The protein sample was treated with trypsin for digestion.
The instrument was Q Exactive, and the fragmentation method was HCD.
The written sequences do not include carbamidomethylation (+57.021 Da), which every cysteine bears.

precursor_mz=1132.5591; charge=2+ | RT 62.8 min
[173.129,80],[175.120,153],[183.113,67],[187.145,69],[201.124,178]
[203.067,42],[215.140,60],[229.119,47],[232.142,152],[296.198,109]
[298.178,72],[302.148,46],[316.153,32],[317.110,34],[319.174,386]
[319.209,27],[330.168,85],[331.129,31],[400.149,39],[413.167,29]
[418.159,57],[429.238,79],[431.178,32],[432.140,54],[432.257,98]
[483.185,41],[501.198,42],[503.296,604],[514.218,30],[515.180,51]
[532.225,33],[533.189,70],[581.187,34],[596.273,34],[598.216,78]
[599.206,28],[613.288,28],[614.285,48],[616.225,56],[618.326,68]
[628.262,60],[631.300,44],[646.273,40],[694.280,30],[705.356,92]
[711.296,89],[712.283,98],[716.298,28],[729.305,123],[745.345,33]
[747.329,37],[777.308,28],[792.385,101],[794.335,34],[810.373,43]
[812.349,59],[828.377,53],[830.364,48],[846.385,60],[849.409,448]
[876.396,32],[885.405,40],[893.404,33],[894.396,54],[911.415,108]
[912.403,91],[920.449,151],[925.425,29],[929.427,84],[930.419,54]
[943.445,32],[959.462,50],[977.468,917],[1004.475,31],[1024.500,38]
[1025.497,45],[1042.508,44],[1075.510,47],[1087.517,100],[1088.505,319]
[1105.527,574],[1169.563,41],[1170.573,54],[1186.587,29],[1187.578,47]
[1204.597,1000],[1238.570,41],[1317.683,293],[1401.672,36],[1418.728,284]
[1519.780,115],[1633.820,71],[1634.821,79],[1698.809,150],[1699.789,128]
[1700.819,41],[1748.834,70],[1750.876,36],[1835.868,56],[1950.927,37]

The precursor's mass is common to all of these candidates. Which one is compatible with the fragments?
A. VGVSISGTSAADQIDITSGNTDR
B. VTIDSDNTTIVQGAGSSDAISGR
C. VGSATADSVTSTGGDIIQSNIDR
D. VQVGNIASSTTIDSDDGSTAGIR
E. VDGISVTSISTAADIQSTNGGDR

Selected: B, VTIDSDNTTIVQGAGSSDAISGR. b and y ion matches: 2 for A, 25 for B, 1 for C, 1 for D and 2 for E.

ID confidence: high
Peak identities:
173.129: a2
175.120: y1
183.113: b2-18
187.145: internal TI-28
201.124: b2
203.067: internal DS
215.140: internal TI
229.119: internal ID
232.142: y2
296.198: b3-18
302.148: y3-17
316.153: internal IDS
317.110: internal SDN
319.174: y3
330.168: internal TID
331.129: internal DNT
418.159: internal SDNT
429.238: b4
431.178: internal IDSD
432.140: internal DSDN
432.257: y4
503.296: y5
613.288: b6-18
618.326: y6
631.300: b6
705.356: y7
745.345: b7
792.385: y8
828.377: b8-18
846.385: b8
849.409: y9
920.449: y10
929.427: b9-18
930.419: b9-17
959.462: y11-18
977.468: y11
1042.508: b10-18
1087.517: y12-18
1088.505: y12-17
1105.527: y12
1186.587: y13-18
1187.578: y13-17
1204.597: y13
1317.683: y14
1418.728: y15
1519.780: y16
1633.820: y17
1634.821: y17 isotope
1748.834: y18
1835.868: y19
1950.927: y20